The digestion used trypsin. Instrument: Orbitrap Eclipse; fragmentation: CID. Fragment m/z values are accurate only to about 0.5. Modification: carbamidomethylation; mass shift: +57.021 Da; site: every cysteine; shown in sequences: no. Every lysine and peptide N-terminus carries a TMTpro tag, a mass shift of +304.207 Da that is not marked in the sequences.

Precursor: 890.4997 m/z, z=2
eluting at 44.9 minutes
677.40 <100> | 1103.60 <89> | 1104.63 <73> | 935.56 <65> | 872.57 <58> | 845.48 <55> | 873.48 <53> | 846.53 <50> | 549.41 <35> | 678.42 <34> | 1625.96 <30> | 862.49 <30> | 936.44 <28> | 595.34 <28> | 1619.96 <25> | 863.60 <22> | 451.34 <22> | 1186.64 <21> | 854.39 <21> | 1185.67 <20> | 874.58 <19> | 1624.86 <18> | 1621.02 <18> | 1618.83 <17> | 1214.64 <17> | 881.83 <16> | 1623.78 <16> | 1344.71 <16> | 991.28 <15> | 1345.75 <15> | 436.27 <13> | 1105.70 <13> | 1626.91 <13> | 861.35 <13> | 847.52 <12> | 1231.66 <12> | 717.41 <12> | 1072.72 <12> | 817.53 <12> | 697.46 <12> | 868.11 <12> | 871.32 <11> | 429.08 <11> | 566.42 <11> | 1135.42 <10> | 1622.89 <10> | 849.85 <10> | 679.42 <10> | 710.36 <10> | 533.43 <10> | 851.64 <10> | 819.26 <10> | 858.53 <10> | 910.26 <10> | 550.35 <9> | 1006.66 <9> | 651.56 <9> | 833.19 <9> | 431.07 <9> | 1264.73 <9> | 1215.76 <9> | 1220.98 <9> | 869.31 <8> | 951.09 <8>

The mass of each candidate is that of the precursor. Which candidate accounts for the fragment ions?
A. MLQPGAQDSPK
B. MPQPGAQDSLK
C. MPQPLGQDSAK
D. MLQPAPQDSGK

D (MLQPAPQDSGK). b and y ions that find a matching peak: 8 for A, 5 for B, 5 for C and 13 for D.

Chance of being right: 0.99
Fragment matches: y1 +K 451.34 | y3 +SG 595.34 | y4 +D 710.36 | y6 +PQ 935.56 | y7 +A 1006.66 | y8 +P 1103.60 | y9 +Q 1231.66 | y10 +L 1344.71 | b1 +M 436.27 | b2 +L 549.41 | b3 +Q 677.40 | b5 +PA 845.48 | b8 +PQD 1185.67 | y9-NH3 1214.64 | a5 817.53 | b2 M+1 550.35 | b3 M+1 678.42 | y6 M+1 936.44 | y8 M+1 1104.63 | y9-NH3 M+1 1215.76 | y10 M+1 1345.75